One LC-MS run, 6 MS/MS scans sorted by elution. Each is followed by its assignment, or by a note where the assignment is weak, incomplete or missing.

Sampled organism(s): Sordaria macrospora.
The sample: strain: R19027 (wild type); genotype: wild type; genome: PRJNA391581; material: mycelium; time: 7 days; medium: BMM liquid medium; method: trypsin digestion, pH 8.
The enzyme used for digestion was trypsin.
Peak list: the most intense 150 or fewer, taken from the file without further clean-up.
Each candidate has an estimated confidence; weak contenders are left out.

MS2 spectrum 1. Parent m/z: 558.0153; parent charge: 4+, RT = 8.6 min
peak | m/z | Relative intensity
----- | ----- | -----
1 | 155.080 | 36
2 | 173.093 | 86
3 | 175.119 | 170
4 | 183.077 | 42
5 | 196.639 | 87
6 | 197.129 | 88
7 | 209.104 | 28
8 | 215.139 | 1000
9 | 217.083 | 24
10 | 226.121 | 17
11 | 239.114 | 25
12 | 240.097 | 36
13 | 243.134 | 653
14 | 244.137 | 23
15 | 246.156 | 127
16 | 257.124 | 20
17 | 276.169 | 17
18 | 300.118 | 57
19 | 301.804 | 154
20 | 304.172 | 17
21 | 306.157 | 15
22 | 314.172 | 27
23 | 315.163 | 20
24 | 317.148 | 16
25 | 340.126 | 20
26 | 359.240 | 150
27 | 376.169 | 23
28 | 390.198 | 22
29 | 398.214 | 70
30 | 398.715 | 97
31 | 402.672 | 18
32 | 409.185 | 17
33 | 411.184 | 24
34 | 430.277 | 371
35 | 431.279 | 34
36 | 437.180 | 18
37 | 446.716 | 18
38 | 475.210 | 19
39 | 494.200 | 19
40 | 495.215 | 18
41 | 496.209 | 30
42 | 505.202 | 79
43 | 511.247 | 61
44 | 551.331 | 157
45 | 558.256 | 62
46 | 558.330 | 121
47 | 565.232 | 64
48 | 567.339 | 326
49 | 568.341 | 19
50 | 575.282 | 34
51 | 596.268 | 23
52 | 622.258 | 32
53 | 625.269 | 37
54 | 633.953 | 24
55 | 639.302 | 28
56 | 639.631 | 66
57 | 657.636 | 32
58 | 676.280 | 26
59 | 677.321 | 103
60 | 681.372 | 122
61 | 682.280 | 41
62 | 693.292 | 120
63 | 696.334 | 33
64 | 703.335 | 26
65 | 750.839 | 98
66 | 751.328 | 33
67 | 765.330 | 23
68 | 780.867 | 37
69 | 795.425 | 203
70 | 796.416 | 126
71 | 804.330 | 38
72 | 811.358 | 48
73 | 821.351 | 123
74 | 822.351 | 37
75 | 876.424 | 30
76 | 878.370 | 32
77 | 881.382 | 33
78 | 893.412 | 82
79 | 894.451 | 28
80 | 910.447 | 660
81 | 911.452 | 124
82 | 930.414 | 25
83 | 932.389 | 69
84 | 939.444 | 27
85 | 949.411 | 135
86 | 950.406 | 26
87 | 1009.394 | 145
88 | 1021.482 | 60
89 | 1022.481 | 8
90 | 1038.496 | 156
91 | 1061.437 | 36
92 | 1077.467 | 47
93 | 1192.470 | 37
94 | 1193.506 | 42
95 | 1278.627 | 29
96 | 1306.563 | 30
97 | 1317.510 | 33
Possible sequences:
1. LEAGPSDHQQQQN(+0.98)NNHAIAR (95%)
Mass error: +0.1 ppm
Matched intensity: 61%
Bond coverage: 11 of 19
From protein: Uncharacterized protein (SMACR_03215, A0A8S9A5P8)
Residues whose order the peaks leave open: L1-E2, G4-Q11
Assigned peaks: 175.119 = y1, 246.156 = y2, 359.240 = y3, 430.277 = y4, 567.339 = y5, 681.372 = y6, 795.425 = y7, 398.214 = y7++, 910.447 = y8, 1038.496 = y9, 639.302 = y17+++, 243.134 = b2, 314.172 = b3, 596.268 = b11++, 893.412 = y8-NH3, 1021.482 = y9-NH3, 511.247 = y9-NH3++, 703.335 = y12-NH3++, 215.139 = a2, 155.080 = GP internal, 209.104 = HA internal, 257.124 = QQ internal, 300.118 = PSD internal, 340.126 = SDH internal, 437.180 = PSDH internal, 565.232 = PSDHQ internal, 693.292 = PSDHQQ internal, 244.137 = b2 iso1, 431.279 = y4 iso1, 568.341 = y5 iso1, 911.452 = y8 iso1, 1022.481 = y9-NH3 iso1

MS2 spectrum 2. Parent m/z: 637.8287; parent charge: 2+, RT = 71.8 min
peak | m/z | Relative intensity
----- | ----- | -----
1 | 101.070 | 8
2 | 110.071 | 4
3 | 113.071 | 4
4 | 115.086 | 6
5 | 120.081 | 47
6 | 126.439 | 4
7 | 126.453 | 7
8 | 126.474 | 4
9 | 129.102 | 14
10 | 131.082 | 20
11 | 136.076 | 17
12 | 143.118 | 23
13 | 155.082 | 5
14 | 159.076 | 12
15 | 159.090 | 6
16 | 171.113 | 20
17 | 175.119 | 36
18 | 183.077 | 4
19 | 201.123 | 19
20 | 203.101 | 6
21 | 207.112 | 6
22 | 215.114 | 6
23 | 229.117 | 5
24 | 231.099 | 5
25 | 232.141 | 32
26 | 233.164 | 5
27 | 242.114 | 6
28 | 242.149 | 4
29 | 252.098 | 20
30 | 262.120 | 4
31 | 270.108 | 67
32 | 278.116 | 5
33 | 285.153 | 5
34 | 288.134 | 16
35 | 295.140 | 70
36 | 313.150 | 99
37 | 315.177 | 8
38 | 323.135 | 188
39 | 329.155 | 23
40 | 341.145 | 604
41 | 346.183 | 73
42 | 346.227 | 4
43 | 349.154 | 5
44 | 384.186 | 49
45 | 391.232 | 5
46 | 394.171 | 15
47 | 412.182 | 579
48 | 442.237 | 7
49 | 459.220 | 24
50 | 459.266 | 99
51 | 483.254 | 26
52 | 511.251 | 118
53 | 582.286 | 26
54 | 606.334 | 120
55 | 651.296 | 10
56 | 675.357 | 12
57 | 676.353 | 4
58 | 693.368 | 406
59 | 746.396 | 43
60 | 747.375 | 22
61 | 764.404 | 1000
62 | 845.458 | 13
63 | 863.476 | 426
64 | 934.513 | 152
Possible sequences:
1. (-18.01)-EASAAVASFINGR (75%)
Assigned peaks: 175.119 = y1, 232.141 = y2, 346.183 = y3, 459.266 = y4, 606.334 = y5, 693.368 = y6, 764.404 = y7, 863.476 = y8, 934.513 = y9, 183.077 = b2, 270.108 = b3, 341.145 = b4, 412.182 = b5, 511.251 = b6, 582.286 = b7, 215.114 = y2-NH3, 329.155 = y3-NH3, 442.237 = y4-NH3, 675.357 = y6-H2O, 746.396 = y7-H2O, 747.375 = y7-NH3, 845.458 = y8-H2O, 252.098 = b3-H2O, 323.135 = b4-H2O, 394.171 = b5-H2O, 155.082 = a2, 242.114 = a3, 313.150 = a4, 384.186 = a5, 483.254 = a6, 131.082 = AS-CO internal, 143.118 = AV-CO internal, 159.076 = AS internal, 171.113 = AV internal, 242.149 = AAV internal, 285.153 = ING internal, 120.081 = imm. F

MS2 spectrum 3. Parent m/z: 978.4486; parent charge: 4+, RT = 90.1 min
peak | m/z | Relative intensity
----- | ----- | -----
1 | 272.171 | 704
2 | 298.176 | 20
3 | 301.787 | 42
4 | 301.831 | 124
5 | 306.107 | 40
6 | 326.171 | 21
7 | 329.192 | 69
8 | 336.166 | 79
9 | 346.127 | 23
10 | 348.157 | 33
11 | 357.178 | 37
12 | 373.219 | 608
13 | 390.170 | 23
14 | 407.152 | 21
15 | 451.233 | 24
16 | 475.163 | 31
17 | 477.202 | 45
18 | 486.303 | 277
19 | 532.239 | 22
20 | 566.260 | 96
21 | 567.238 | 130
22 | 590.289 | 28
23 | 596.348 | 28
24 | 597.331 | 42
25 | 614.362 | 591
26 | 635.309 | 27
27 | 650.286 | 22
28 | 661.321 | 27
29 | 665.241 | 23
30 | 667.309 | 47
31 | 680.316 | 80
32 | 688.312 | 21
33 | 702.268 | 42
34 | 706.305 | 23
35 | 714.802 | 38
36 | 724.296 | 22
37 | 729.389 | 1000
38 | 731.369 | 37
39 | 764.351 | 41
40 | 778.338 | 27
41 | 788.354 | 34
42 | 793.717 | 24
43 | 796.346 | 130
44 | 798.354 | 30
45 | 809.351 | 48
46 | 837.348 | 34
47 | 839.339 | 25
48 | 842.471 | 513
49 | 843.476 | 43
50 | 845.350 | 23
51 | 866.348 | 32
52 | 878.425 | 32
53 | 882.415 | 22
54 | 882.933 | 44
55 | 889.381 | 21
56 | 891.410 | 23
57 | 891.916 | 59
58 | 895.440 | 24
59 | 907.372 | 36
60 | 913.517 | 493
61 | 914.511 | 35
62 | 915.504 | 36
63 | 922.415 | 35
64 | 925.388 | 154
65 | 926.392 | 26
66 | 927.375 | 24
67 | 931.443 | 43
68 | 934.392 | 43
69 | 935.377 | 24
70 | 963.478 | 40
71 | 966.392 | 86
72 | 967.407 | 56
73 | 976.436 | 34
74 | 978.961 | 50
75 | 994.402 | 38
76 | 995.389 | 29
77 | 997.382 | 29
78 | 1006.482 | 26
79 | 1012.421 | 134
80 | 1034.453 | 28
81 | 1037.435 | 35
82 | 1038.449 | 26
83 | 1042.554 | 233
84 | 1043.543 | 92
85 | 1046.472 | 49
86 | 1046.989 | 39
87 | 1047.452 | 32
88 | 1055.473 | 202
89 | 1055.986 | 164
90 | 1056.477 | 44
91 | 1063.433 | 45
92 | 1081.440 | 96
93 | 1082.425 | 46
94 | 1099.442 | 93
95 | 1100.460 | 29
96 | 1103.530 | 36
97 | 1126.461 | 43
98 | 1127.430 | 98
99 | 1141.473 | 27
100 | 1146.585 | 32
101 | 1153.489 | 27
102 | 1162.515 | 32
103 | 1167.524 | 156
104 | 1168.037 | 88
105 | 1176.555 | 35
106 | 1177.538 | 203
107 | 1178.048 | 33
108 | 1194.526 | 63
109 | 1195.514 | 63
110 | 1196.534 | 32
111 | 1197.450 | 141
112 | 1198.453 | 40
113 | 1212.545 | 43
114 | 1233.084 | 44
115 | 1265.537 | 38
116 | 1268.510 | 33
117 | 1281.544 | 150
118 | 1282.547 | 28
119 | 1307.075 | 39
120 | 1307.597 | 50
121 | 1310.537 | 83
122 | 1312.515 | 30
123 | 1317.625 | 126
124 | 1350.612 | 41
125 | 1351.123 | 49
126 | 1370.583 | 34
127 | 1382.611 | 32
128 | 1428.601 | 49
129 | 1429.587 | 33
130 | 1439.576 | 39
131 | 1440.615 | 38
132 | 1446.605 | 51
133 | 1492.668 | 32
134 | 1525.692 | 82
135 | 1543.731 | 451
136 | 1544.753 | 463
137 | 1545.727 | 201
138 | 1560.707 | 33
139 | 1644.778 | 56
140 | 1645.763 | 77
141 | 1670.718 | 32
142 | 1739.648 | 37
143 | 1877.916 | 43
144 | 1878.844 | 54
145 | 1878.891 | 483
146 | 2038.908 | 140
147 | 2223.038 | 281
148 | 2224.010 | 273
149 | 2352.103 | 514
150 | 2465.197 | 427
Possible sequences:
1. FIW(+3.99)DTEESSLSM(+15.99)IELAC(+57.02)PHTPESGMEALDQITPR (85%)
Mass error: -2.4 ppm
Matched intensity: 65%
Bond coverage: 26 of 33
From protein: AA1-like domain-containing protein (SMACR_04579, A0A8S9A4B2)
Residues whose order the peaks leave open: F1-W3, S11-M12, P21-E22, S23-M25, P33-R34
Assigned peaks: 272.171 = y2, 373.219 = y3, 486.303 = y4, 614.362 = y5, 729.389 = y6, 842.471 = y7, 913.517 = y8, 1042.554 = y9, 1317.625 = y12, 1543.731 = y14, 1644.778 = y15, 891.410 = y16++, 1878.891 = y17, 2038.908 = y18, 680.316 = y18+++, 1055.473 = y19++, 2223.038 = y20, 2352.103 = y21, 1176.555 = y21++, 2465.197 = y22, 1233.084 = y22++, 451.233 = b3, 566.260 = b4, 667.309 = b5, 796.346 = b6, 925.388 = b7, 1012.421 = b8, 1099.442 = b9, 1212.545 = b10, 1446.605 = b12, 596.348 = y5-H2O, 597.331 = y5-NH3, 882.415 = y16-H2O++, 931.443 = y17-NH3++, 1046.472 = y19-H2O++, 1046.989 = y19-NH3++, 1103.530 = y20-NH3++, 1167.524 = y21-H2O++, 778.338 = b6-H2O, 907.372 = b7-H2O, 994.402 = b8-H2O, 1081.440 = b9-H2O, 1194.526 = b10-H2O, 1281.544 = b11-H2O, 1382.611 = b12-CH4SO, 1428.601 = b12-H2O, 1670.718 = b14-H2O, 306.107 = W(+3.99)D internal, 336.166 = PHT internal, 348.157 = LSM(+15.99) internal, 357.178 = LDQ internal, 390.170 = M(+15.99)IE internal, 475.163 = DTEE internal, 477.202 = SM(+15.99)IE internal, 843.476 = y7 iso1, 926.392 = b7 iso1, 1282.547 = b11-H2O iso1

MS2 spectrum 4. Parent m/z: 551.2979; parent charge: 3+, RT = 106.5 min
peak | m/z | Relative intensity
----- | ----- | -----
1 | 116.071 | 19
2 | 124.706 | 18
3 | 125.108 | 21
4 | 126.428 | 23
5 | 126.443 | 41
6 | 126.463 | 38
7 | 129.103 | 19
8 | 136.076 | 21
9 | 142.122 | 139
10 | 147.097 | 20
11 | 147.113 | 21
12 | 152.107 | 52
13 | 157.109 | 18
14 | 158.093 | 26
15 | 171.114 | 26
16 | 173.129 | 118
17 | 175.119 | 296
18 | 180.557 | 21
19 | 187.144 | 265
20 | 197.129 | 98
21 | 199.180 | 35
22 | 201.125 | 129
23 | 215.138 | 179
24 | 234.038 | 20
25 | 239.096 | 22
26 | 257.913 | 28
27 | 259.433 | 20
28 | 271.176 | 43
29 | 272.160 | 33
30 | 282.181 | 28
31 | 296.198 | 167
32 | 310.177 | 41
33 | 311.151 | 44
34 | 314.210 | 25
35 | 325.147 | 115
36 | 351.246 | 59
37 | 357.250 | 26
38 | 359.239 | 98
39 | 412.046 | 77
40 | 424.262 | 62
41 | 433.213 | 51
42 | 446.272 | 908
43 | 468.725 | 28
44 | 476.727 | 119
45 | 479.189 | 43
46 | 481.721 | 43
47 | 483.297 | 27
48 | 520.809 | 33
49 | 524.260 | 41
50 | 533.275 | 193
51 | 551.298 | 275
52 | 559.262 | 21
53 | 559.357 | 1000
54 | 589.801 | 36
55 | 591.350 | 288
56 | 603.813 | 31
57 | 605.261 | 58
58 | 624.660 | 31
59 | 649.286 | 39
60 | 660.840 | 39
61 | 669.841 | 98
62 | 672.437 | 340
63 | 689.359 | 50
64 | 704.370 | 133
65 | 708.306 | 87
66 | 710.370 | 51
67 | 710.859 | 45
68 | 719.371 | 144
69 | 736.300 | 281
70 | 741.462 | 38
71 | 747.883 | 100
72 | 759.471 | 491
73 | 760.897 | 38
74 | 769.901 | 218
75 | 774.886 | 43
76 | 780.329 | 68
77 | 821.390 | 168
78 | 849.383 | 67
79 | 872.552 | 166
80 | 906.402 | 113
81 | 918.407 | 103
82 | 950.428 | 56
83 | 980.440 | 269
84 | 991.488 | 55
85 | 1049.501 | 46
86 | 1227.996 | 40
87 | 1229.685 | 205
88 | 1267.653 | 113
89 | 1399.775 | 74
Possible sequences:
1. LTVAPEMLSLLSALR, carrying a calcium ion in place of two protons (+37.947 Da) at an undetermined site (90%)
From protein: Phosphomannomutase (SMACR_00611, A0A8S8ZKK7)
Assigned peaks: 175.119 = y1, 359.239 = y3, 446.272 = y4, 559.357 = y5, 672.437 = y6, 759.471 = y7, 872.552 = y8, 1267.653 = y11, 669.841 = y12++, 719.371 = y13++, 769.901 = y14++, 215.138 = b2, 314.210 = b3, 649.286 = b6, 780.329 = b7, 980.440 = b9, 157.109 = y1-H2O, 158.093 = y1-NH3, 271.176 = y2-NH3, 741.462 = y7-H2O, 660.840 = y12-H2O++, 710.370 = y13-H2O++, 710.859 = y13-NH3++, 760.897 = y14-H2O++, 197.129 = b2-H2O, 296.198 = b3-H2O, 187.144 = a2, 551.298 = prec+++, 171.114 = VA internal, 173.129 = TV-CO internal, 201.125 = TV internal, 272.160 = TVA internal

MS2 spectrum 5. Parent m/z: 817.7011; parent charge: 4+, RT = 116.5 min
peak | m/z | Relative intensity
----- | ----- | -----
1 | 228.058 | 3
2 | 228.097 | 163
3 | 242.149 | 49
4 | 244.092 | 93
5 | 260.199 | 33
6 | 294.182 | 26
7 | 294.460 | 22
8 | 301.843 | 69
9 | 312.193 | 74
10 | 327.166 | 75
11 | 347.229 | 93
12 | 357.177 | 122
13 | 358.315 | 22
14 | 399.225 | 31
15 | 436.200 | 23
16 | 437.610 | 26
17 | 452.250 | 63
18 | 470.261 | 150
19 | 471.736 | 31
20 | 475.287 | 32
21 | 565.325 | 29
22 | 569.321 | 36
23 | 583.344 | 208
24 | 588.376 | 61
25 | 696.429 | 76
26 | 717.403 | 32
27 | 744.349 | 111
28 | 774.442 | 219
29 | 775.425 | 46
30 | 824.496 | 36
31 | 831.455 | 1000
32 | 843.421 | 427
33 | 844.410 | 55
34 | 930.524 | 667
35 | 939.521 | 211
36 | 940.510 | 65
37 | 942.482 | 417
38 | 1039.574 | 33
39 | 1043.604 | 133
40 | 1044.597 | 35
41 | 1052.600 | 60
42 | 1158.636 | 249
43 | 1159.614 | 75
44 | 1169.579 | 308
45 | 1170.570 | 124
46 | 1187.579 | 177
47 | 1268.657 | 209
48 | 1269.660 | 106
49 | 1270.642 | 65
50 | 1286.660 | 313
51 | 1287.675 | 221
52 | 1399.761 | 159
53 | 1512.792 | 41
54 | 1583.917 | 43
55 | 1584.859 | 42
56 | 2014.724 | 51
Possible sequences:
1. KDNTN(+0.98)GLVVSGTVPLTSALLQDIVGGELQSLK (80%)
2. KDN(+0.98)TNGLVVSGTVPLTSALLQDIVGGELQSLK (15%)
Localization is not certain.
From protein: tyrosinase (SMACR_01459, A0A8S8ZTB1)
Assigned peaks for the leading candidate: 260.199 = y2, 347.229 = y3, 475.287 = y4, 588.376 = y5, 717.403 = y6, 774.442 = y7, 831.455 = y8, 930.524 = y9, 1043.604 = y10, 1158.636 = y11, 1399.761 = y13, 1583.917 = y15, 744.349 = b7, 843.421 = b8, 942.482 = b9, 1187.579 = b12, 1286.660 = b13, 1169.579 = b12-H2O, 1268.657 = b13-H2O, 242.149 = LQ internal, 244.092 = QD internal, 294.182 = PLT-H2O internal, 312.193 = PLT internal, 357.177 = LQD internal, 399.225 = PLTS internal, 470.261 = LLQD internal, 583.344 = PLTSAL internal, 1269.660 = b13-H2O iso1

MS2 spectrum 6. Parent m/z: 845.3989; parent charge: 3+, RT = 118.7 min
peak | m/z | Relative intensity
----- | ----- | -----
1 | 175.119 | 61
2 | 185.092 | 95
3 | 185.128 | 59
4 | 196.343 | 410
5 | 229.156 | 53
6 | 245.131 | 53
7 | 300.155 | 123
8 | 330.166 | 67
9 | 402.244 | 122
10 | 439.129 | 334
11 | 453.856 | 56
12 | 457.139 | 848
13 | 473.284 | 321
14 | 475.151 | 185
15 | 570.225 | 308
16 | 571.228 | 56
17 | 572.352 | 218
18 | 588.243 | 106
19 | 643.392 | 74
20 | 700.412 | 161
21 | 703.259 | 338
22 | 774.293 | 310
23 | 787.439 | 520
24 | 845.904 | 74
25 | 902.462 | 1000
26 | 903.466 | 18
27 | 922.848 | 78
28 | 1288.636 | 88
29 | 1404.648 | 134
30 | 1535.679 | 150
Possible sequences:
1. C(+39.99)ETTLDALLMDGDTLDSGAVANLR (70%)
Assigned peaks: 175.119 = y1, 402.244 = y3, 473.284 = y4, 572.352 = y5, 643.392 = y6, 700.412 = y7, 787.439 = y8, 902.462 = y9, 1288.636 = y13, 475.151 = b4, 588.243 = b5, 703.259 = b6, 774.293 = b7, 457.139 = b4-H2O, 570.225 = b5-H2O, 185.128 = AL internal, 245.131 = LM internal, 300.155 = LDA internal, 330.166 = TLD internal, 571.228 = b5-H2O iso1, 903.466 = y9 iso1